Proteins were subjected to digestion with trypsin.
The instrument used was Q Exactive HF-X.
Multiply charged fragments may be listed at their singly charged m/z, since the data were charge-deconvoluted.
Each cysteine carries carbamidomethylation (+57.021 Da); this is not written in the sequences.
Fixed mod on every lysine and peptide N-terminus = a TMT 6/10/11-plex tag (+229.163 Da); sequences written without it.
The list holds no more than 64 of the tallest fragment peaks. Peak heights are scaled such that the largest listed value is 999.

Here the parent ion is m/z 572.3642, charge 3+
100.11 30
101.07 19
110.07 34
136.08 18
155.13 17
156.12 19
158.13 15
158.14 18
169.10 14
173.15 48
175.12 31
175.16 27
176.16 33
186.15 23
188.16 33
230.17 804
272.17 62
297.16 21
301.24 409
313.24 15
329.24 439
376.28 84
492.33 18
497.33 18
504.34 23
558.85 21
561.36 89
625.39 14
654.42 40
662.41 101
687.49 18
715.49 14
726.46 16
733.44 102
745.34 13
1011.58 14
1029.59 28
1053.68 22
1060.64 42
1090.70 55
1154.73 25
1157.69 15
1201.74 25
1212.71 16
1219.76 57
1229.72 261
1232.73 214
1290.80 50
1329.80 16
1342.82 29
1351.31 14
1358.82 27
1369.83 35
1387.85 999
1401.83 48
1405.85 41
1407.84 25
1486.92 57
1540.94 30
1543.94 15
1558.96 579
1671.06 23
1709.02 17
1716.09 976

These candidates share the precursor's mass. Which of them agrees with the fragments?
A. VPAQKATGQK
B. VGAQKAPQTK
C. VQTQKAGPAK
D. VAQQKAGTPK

Result: A, VPAQKATGQK. Matched b and y ions by option: 11 for A, 3 for B, 2 for C and 2 for D.

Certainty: 99%
Assignments:
101.07: imm. Q
230.17: cleaved tag
297.16: internal PAQ
301.24: a1
329.24: b1
376.28: y1
497.33: b3
504.34: y2
561.36: y3
625.39: b4
654.42: internal PAQK
662.41: y4
733.44: y5
1053.68: b6
1090.70: y6
1154.73: b7
1201.74: y7-NH3
1369.83: y9-NH3